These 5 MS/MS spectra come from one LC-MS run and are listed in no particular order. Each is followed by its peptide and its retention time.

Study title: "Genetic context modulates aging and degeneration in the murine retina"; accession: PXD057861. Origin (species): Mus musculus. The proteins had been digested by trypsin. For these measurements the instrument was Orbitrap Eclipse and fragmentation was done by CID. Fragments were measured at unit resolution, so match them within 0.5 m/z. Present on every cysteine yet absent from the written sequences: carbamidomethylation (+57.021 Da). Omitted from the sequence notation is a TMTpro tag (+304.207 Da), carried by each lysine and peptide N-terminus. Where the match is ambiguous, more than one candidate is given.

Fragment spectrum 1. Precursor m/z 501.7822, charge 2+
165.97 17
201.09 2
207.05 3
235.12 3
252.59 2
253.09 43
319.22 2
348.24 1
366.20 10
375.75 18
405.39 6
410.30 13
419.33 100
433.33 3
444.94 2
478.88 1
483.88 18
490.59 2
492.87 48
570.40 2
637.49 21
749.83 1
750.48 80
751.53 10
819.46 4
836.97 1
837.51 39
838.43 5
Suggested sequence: AGGFISF (confidence 99%)
Peak identities: 165.97 y1, 235.12 y2-H2O, 253.09 y2, 366.20 y3, 405.39 a2, 433.33 b2, 490.59 b3, 492.87 precursor-H2O(2+), 637.49 b4, 750.48 b5, 751.53 b5+i, 819.46 b6-H2O, 837.51 b6, 838.43 b6+i
Recorded at 115.6 min

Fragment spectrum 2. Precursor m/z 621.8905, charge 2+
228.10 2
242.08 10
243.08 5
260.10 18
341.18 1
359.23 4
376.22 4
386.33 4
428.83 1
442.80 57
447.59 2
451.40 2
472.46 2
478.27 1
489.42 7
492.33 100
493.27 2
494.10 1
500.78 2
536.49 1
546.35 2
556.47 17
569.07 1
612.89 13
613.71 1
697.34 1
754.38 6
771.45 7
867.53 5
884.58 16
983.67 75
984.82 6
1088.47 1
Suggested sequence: AIGPQLVQL (confidence 99%)
Peak identities: 242.08 y2-H2O, 260.10 y2, 359.23 y3, 376.22 b1, 489.42 b2, 546.35 b3, 612.89 precursor-H2O(2+), 771.45 b5, 884.58 b6, 983.67 b7, 984.82 b7+i
Recorded at 114.4 min

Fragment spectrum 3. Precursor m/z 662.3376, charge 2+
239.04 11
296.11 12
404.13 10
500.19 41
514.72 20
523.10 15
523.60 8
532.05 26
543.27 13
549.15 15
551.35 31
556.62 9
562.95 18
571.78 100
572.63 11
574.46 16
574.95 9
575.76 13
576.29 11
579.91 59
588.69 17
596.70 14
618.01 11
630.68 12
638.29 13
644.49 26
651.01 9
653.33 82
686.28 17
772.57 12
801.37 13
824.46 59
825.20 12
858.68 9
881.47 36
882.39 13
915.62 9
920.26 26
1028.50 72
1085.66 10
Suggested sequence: VFSWGFGGY (confidence 99%)
Peak identities: 239.04 y2, 296.11 y3, 404.13 b1, 500.19 y5, 551.35 b2, 638.29 b3, 653.33 precursor-H2O(2+), 686.28 y6, 824.46 b4, 881.47 b5, 882.39 b5+i, 920.26 y8, 1028.50 b6, 1085.66 b7
Recorded at 139.4 min

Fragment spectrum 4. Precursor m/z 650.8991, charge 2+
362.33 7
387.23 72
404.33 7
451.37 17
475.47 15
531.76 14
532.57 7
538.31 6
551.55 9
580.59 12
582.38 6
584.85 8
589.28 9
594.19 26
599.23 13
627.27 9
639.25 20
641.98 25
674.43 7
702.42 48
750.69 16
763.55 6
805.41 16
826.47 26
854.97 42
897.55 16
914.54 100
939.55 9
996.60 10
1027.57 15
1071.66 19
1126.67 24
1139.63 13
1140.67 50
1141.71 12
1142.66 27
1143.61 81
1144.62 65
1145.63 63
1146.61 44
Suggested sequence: GLGGLPDIVR (confidence 99%)
Peak identities: 362.33 b1, 387.23 y3, 475.47 b2, 582.38 y5-NH3, 589.28 b4, 599.23 y5, 641.98 precursor-H2O(2+), 674.43 a5, 702.42 b5, 826.47 y8, 914.54 b7, 939.55 y9, 1027.57 b8, 1126.67 b9
Recorded at 89.1 min

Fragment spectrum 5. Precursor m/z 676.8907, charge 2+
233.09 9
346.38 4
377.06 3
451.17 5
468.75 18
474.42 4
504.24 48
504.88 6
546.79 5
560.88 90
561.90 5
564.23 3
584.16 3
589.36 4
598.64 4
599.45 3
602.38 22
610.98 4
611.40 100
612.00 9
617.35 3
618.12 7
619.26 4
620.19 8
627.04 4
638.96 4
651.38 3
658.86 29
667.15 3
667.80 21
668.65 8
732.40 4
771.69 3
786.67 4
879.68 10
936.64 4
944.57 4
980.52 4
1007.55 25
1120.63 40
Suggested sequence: AELNFGAITL (confidence 99%)
Peak identities: 233.09 y2, 346.38 y3, 474.42 y5, 667.80 precursor-H2O(2+), 732.40 b4, 936.64 b6, 1007.55 b7, 1120.63 b8
Recorded at 132.3 min